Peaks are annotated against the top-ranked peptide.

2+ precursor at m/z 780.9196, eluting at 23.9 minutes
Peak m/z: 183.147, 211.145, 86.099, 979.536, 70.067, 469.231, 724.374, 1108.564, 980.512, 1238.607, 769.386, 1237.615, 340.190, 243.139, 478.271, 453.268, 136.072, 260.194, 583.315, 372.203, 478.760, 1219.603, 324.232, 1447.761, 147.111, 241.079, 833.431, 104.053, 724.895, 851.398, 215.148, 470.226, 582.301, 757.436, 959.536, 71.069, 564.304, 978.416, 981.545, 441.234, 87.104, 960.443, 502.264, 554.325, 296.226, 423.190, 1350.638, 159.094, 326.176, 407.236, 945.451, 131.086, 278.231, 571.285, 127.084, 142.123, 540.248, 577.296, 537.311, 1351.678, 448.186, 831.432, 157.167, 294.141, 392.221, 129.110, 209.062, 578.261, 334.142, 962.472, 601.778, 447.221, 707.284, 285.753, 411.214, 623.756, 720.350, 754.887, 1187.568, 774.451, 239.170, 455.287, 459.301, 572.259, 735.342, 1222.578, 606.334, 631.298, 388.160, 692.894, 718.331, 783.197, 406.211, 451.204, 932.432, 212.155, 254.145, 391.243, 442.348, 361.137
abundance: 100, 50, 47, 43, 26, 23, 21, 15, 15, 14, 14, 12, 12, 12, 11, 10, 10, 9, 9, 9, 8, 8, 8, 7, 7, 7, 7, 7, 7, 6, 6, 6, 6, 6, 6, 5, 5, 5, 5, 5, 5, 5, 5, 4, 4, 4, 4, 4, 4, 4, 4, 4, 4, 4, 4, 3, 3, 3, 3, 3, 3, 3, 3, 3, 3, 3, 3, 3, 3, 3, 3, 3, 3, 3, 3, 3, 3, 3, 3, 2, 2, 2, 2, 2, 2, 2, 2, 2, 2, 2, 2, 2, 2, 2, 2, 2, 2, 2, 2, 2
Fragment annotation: 147.111: y1+ +K; 260.194: y2+ +L; 391.243: y3+ +M; 478.271: y4+ +S; 606.334: y5+ +Q; 769.386: y6+ +Y; 979.536: y8+ +PL; 1108.564: y9+ +E; 1237.615: y10+ +E; 1447.761: y12+ +PI; 724.374: y12++; 211.145: b2+ +LP; 324.232: b3+ +I; 453.268: b4+ +E; 582.301: b5+ +E; 962.472: y8-NH3+; 1219.603: y10-H2O+; 564.304: b5-H2O+; 774.451: b7-H2O+; 183.147: a2+; 296.226: a3+; 554.325: a5+; 243.139: int(IE); 340.190: int(PIE); 469.231: int(PIEE); 502.264: int(PLYQ); 720.350: int(PLYQSM); 70.067: imm(P); 86.099: imm(L/I); 104.053: imm(M); 71.069: imm(P) iso1; 87.104: imm(L/I) iso1; 470.226: int(PIEE) iso1; 1238.607: y10+ iso1
Sequence: LPIEEPLYQSMLK (confidence 0.99)
Elemental formula: C72H117N15O21S
Theoretical neutral mass: 1559.8269 Da
Precursor error: -1.5 ppm
Explained intensity: 66%
Bond coverage: 11 of 12
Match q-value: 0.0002
From protein: Uncharacterized protein LOC551661 (LOC551661, A0A7M7R7T4)
Residues: 485-497
Species: Apis mellifera
Peptide ends: one end was not made by the enzyme
Order not shown by the fragments: P6-L7

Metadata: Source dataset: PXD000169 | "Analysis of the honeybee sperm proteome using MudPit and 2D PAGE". Material from Apis mellifera was analysed. Semen from mature males pooled, sperm pelleted by repeated centrifugation in Hayes solution; trypsin digestion; MudPIT: strong cation exchange then C18 reverse-phase HPLC on Agilent QTOF; 2D PAGE spots on C18 with Agilent ion trap. Conditions of this sample: material: sperm; time: adult male, 2-3 weeks after emergence; method: MudPIT, strong cation exchange then C18, Agilent QTOF. The digest was prepared with trypsin.